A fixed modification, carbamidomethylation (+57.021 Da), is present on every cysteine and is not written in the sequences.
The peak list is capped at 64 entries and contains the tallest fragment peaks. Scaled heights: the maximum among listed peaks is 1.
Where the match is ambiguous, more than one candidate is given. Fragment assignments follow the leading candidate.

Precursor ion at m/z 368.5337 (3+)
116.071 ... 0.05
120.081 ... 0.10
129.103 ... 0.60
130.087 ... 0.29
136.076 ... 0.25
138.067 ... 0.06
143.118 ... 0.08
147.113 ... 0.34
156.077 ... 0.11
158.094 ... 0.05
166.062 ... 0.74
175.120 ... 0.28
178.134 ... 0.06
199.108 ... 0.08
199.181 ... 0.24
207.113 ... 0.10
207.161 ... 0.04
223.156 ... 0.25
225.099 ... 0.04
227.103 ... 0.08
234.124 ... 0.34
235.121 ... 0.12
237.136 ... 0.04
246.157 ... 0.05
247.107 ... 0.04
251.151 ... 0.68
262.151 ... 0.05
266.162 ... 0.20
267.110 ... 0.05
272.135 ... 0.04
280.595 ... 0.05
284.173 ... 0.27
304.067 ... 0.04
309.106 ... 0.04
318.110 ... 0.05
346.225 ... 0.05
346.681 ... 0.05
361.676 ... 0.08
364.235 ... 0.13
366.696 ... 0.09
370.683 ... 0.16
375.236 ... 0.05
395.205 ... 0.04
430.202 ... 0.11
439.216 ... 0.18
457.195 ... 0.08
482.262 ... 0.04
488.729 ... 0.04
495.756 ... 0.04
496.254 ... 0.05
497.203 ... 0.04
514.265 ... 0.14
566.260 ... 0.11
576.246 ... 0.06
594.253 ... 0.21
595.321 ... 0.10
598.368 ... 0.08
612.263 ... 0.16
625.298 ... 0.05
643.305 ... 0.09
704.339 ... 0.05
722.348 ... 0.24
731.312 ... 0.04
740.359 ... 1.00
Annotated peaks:
| m/z | ion |
|---|---|
| 147.113 | y1 +K |
| 284.173 | y2 +H |
| 207.113 | y3^2 +E |
| 514.265 | y4 +T |
| 643.305 | y5 +E |
| 740.359 | y6 +P |
| 370.683 | y6^2 |
| 439.216 | y7^2 +H |
| 495.756 | y8^2 +I |
| 364.235 | b3 +LIH |
| 129.103 | y1-H2O |
| 130.087 | y1-NH3 |
| 266.162 | y2-H2O |
| 395.205 | y3-H2O |
| 496.254 | y4-H2O |
| 625.298 | y5-H2O |
| 722.348 | y6-H2O |
| 361.676 | y6-H2O^2 |
| 430.202 | y7-H2O^2 |
| 346.225 | b3-H2O |
| 199.181 | a2 |
| 457.195 | int. PETE |
| 497.203 | int. ETEH |
| 594.253 | int. PETEH |
Ranking:
- LIHPETEHK (confidence 99%)
Precursor mass error: +2.0 ppm; Matched intensity: 50%; Organism: Bombyx mori; Measured neutral mass: 1102.579 Da

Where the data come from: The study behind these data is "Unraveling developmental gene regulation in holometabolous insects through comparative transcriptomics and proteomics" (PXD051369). organism=Bombyx mori. The sample: material: whole animal; time: pupa, day 3 post-pupation; stage: pupa. Digestion protease: trypsin. The fragmentation method was HCD, and the measurements were made on Orbitrap Exploris 480.